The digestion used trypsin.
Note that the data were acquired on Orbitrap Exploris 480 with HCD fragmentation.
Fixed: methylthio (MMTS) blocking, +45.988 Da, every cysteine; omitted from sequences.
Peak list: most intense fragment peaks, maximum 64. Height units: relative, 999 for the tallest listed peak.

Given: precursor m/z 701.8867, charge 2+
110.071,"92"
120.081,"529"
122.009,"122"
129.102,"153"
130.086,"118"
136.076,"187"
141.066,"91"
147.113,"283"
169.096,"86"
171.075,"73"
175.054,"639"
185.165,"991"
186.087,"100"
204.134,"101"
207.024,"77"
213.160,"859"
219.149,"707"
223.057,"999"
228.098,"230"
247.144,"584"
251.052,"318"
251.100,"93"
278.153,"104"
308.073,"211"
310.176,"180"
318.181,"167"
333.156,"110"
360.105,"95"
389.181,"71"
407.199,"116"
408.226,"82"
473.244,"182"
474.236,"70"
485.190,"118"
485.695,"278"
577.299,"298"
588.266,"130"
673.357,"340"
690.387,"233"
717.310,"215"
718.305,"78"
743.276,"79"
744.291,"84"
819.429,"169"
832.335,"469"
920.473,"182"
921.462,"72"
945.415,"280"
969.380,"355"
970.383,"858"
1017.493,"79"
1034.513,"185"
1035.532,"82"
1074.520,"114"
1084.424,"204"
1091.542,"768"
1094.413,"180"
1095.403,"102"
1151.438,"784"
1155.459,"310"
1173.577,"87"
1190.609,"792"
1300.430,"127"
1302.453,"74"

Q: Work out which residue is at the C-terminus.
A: That is lysine (K).

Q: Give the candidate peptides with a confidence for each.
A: LVVGNTEIGIEMK - 99%

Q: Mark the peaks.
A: 129.102 is y1-H2O, 130.086 is y1-NH3, 147.113 is y1, 185.165 is a2, 213.160 is b2, 278.153 is y2, 389.181 is y3-H2O, 407.199 is y3, 577.299 is y5, 673.357 is y6-NH3, 690.387 is y6, 819.429 is y7, 920.473 is y8, 1017.493 is y9-NH3, 1034.513 is y9, 1074.520 is y10-NH3, 1091.542 is y10, 1173.577 is y11-NH3, 1190.609 is y11
Probably co-isolated: TCGCLDEDYYK (2+, m/z 701.25): 251.052 is b2, 308.073 is b3, 310.176 is y2, 588.266 is y4, 717.310 is y5, 832.335 is y6, 945.415 is y7, 1094.413 is y8, 1151.438 is y9, 1300.430 is y10